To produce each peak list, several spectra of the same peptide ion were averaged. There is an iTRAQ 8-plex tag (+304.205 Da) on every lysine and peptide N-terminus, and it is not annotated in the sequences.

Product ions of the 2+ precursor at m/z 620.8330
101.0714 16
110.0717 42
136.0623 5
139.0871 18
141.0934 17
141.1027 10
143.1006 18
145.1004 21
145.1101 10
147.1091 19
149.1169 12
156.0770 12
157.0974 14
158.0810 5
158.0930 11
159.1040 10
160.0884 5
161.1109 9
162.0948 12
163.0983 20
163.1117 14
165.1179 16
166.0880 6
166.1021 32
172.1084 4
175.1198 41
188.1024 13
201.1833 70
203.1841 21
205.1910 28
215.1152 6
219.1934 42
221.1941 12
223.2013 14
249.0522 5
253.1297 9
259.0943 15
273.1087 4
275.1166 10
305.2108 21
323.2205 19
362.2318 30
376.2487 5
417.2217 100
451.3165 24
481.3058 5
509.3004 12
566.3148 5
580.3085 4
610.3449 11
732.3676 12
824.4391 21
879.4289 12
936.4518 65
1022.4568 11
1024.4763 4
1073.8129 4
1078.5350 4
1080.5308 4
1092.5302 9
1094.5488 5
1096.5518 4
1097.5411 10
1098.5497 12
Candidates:
* GFTVDGQGR: near certain
PTMs: only the fixed ones; Cleavages seen: 5 of 8; Protein: Isoleucine--tRNA ligase (ileS, P00956); Residues whose order the peaks leave open: V4-D5, G6-G8
Explained peaks: 417.22 y4; 175.12 y1; 362.23 b1; 305.21 whole tag; 824.44 b5; 101.07 Imm-Q; 732.37 y7; 879.43 y8; 509.30 b2; 158.09 y1-NH3; 610.34 b3; 215.12 y2-NH3; 481.31 a2

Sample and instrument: The origin of the sample is Escherichia coli. Peptides were fragmented with HCD.